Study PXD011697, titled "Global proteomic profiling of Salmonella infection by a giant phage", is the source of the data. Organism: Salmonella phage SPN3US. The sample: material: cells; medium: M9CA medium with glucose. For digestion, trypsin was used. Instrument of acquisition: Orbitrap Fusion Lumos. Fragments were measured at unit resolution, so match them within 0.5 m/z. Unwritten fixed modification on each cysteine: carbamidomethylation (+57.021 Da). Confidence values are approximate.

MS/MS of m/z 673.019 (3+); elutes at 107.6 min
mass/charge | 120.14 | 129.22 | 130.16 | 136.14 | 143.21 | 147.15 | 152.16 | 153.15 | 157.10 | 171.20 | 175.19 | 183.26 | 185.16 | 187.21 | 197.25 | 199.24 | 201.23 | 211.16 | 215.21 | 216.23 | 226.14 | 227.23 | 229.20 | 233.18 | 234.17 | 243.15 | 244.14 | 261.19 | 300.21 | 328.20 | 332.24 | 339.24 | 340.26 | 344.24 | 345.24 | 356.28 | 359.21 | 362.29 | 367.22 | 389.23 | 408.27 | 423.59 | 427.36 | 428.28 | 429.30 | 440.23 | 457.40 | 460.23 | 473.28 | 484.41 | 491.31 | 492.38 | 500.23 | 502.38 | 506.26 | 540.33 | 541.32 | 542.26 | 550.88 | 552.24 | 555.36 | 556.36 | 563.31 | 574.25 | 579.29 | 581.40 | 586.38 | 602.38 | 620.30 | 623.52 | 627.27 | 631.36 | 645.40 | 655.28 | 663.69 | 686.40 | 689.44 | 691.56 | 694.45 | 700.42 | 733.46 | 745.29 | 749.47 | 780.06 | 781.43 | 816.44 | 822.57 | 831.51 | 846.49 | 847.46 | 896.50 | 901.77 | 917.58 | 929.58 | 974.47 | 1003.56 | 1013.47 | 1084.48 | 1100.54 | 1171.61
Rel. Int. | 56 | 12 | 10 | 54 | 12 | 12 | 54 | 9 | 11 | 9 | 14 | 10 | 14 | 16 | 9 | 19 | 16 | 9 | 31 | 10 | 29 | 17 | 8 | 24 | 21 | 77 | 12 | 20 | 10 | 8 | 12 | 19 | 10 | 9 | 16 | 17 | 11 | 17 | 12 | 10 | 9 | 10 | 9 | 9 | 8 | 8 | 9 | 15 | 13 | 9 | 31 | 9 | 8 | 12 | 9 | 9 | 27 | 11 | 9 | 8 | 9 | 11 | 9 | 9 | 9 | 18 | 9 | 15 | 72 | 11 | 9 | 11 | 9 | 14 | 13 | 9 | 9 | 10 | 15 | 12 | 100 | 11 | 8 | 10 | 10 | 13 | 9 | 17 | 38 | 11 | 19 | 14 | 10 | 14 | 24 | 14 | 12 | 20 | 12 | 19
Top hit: LELPQLSDFGALLEEQSK
Est. probability: 0.99
Also possible: none
PTMs: none
Molecular formula: C90H145N21O31
Calculated monoisotopic mass: 2016.0415 Da
Bond coverage: 15 of 17
Observed mass: 2016.035 Da
Residues the ladder does not order: L1-E2, P4-Q5
Matched peaks: {"imm. F": 120.14, "y1": 147.15, "a2": 215.21, "y2": 234.17, "b2": 243.15, "y3-H2O": 344.24, "y3-NH3": 345.24, "b3": 356.28, "y3": 362.29, "y4-H2O": 473.28, "y4": 491.31, "y4 iso1": 492.38, "b10++": 550.88, "b5-H2O": 563.31, "b5": 581.40, "b11++": 586.38, "y5": 620.30, "b6": 694.45, "y6": 733.46, "b7": 781.43, "y15++": 831.51, "y7": 846.49, "y7 iso1": 847.46, "b8": 896.50, "y8": 917.58, "y9": 974.47, "b10": 1100.54, "b11": 1171.61}